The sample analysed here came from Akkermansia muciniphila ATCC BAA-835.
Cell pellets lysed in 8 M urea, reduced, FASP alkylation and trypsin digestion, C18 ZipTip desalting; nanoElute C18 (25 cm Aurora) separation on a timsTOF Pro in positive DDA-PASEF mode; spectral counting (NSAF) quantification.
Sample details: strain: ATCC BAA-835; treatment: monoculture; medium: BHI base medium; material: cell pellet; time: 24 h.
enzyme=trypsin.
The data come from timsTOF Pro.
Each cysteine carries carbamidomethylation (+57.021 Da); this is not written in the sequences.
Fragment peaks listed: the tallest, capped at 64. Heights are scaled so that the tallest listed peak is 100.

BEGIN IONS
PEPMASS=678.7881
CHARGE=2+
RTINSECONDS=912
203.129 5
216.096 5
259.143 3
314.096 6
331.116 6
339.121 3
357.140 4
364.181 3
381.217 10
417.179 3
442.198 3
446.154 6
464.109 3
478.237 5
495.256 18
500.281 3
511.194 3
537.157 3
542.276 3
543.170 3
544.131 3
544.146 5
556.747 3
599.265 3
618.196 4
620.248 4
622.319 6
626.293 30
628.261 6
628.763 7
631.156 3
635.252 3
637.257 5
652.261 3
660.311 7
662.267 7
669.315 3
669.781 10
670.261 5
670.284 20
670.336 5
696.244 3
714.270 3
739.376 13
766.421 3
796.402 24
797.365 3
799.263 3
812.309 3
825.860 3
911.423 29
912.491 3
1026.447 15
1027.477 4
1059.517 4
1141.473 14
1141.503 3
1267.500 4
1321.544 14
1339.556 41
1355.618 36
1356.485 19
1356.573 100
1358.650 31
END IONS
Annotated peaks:
y3	381.22
y4	495.26
y5	626.29
y6	739.38
y7	796.40
y8	911.42
y9	1026.45
y10	1141.47
y11²⁺	628.26
b2	216.10
b4	446.15
b6	618.20
y3-NH3	364.18
b3-NH3	314.10
b5-H2O	543.17
b5-NH3	544.15
parent-H2O²⁺	669.78
parent	1356.57
N(deam)GLM internal	417.18
y11²⁺ 13C	628.76
Match: TNDDN(deam)GLMNFSK (prob. 0.99)
Mods: deamidation on N5 | Theoretical neutral mass: 1355.5663 Da | Matched intensity: 51% | Source protein: Cytochrome-c peroxidase (Amuc_1091, B2UR32) | Organism: Akkermansia muciniphila